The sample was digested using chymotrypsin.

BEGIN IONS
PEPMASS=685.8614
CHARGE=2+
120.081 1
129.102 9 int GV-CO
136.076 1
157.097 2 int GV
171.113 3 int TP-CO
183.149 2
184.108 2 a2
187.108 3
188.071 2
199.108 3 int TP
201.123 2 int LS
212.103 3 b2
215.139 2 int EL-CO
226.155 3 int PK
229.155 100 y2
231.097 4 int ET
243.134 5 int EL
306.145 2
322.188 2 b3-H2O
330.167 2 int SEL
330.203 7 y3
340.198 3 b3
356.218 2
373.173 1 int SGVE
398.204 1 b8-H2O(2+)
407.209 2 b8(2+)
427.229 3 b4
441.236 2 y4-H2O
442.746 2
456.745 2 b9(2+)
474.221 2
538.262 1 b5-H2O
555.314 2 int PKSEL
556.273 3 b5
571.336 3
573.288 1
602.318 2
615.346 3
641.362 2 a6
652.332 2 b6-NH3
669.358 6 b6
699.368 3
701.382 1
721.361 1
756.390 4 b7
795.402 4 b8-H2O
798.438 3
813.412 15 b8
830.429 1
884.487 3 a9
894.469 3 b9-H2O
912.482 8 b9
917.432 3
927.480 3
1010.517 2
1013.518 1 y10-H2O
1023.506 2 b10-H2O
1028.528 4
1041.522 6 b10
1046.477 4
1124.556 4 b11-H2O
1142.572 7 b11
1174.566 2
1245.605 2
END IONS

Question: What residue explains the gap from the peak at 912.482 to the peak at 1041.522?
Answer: The spacing of 129.040 matches glutamate (E), whose residue mass is 129.043.

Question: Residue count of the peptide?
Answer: Residue count: 13.

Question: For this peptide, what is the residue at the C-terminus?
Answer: Leucine or isoleucine, i.e. L/I.

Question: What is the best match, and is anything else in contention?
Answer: NPKSELSGVETPL - 99%

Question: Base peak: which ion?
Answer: m/z 229.155: y2, the last 2 residues (PL), charge 1+.